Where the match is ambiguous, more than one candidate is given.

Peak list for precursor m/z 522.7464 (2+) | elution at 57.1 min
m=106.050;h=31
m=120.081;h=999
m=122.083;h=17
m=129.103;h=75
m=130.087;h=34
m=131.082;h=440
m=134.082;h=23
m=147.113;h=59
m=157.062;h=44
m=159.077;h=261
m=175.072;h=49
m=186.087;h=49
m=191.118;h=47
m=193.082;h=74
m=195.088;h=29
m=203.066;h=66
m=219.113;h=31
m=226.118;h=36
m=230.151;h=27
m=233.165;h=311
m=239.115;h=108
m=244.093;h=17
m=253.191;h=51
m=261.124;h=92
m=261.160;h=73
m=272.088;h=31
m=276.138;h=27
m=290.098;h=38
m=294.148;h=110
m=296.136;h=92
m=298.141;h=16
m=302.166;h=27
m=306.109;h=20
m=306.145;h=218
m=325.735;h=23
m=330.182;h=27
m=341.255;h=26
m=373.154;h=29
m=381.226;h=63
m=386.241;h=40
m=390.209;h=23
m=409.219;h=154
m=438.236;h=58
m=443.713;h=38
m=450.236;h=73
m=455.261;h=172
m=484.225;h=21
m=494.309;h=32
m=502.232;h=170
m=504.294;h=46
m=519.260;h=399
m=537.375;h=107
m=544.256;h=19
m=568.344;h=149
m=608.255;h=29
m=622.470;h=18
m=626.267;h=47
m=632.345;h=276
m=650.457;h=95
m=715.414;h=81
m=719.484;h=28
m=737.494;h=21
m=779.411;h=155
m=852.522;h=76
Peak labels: 120.081 = Imm-F | 129.103 = y1-H2O | 130.087 = y1-NH3 | 131.082 = a2 | 147.113 = y1 | 159.077 = b2 | 306.145 = b3 | 443.713 = y7 2+ | 626.267 = y5
Candidate sequences: {"SAFLC[Carbamidomethyl]GVM[Dioxidation]K": 0.60}
Observed mass: 1043.478 Da

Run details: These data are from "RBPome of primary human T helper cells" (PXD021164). Sample from Homo sapiens. Sample details: material: induced regulatory CD4+ T cells; treatment: UV crosslinking; extract: oligo-dT RNA interactome capture eluate, RNase treated. Proteolysis: trypsin. Note that the data were acquired on Q Exactive HF with HCD fragmentation.